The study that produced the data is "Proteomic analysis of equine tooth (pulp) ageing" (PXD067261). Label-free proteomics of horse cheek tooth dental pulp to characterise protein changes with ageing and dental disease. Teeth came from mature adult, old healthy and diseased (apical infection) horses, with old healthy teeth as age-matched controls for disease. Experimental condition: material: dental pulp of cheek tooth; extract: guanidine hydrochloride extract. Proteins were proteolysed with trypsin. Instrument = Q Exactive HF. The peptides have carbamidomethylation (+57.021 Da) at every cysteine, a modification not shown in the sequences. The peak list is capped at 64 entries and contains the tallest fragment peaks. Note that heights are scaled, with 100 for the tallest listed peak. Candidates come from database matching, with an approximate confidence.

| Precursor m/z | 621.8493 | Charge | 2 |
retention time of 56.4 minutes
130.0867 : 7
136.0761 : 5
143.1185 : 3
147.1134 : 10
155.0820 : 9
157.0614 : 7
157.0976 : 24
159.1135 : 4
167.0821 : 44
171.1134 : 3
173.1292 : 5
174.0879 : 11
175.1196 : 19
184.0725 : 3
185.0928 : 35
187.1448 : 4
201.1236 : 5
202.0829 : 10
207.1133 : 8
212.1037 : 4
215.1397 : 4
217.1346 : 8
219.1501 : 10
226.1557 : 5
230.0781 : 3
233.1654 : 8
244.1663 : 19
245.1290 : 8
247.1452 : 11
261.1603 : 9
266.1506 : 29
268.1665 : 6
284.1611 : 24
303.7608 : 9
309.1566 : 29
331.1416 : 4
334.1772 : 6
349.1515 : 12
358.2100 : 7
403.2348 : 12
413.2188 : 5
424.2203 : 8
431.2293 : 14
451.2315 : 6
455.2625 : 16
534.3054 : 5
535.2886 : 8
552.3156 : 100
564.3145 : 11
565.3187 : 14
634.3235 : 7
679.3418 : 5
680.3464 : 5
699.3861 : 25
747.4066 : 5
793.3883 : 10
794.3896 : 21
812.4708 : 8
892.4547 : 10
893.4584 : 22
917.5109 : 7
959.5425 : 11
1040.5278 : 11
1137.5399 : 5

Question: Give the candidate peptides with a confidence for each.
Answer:
1. PSVFIFPPNPK [0.99]

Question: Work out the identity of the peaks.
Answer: y1-NH3 = 130.09 | y1 = 147.11 | a2 = 157.10 | b2-H2O = 167.08 | b2 = 185.09 | internal-PN = 212.10 | internal-FP-CO = 217.13 | internal-VF-CO = 219.15 | y2-H2O = 226.16 | internal-FI-CO = 233.17 | y2 = 244.17 | internal-FP = 245.13 | internal-VF = 247.15 | internal-FI = 261.16 | b3-H2O = 266.15 | b3 = 284.16 | internal-PPN = 309.16 | internal-SVF = 334.18 | y3 = 358.21 | a4 = 403.23 | b4-H2O = 413.22 | b4 = 431.23 | y4 = 455.26 | y5-NH3 = 535.29 | y5 = 552.32 | y10-H2O²⁺ = 564.31 | y6 = 699.39 | y7 = 812.47 | y8 = 959.54

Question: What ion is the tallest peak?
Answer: The peak at m/z 552.3156 belongs to y5, i.e. the last 5 residues (PPNPK), charge 1+.

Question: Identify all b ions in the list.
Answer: b2, b3 and b4.

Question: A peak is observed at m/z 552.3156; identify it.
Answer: At m/z 552.3156: y5, corresponding to the last 5 residues (PPNPK), charge 1+.